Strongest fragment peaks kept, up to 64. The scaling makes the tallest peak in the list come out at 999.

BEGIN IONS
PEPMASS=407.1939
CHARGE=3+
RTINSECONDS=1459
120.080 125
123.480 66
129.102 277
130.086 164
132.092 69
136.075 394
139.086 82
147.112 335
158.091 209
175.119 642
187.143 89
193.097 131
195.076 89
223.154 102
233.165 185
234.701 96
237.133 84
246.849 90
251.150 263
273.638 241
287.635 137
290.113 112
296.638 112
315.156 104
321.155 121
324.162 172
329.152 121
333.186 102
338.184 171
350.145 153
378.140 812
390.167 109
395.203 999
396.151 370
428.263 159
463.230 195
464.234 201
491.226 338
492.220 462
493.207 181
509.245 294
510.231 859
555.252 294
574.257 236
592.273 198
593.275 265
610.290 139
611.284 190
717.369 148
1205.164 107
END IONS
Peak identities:
ion	m/z
y1	175.12
y2	338.18
y3	395.20
b3	396.15
b4	509.25
b5	610.29
y1-NH3	158.09
y2-NH3	321.16
y4-NH3	492.22
y5-NH3	593.28
b3-H2O	378.14
b4-H2O	491.23
b5-H2O	592.27
b5-H2O^2+	296.64
HL-CO internal	223.15
HL internal	251.15
imm(Y)	136.08
Call: EEHLTTNGYR
Conf.: 0.99
Next best: none
Modified residues: none
Molecular formula: C51H78N16O19
Precursor error: -2.5 ppm
Cleavages seen: 6 of 9
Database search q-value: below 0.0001
Protein's organism: Homo sapiens
Neutral mass: 1218.560 Da
Order not fixed by the main ion series: E1-H3, T6-N7

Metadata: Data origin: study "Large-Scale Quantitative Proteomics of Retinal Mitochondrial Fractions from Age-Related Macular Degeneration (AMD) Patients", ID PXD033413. The sample derives from Homo sapiens. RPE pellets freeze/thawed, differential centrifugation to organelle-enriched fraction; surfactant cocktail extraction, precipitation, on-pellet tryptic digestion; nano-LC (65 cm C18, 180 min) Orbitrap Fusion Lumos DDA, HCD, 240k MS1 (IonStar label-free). Experimental condition: material: retinal pigment epithelium, organelle-enriched fraction; clinical group: no AMD (Minnesota Grading System stage 1). Peptides were produced with trypsin as the protease. The mass spectrometer used for acquisition was Orbitrap Fusion Lumos.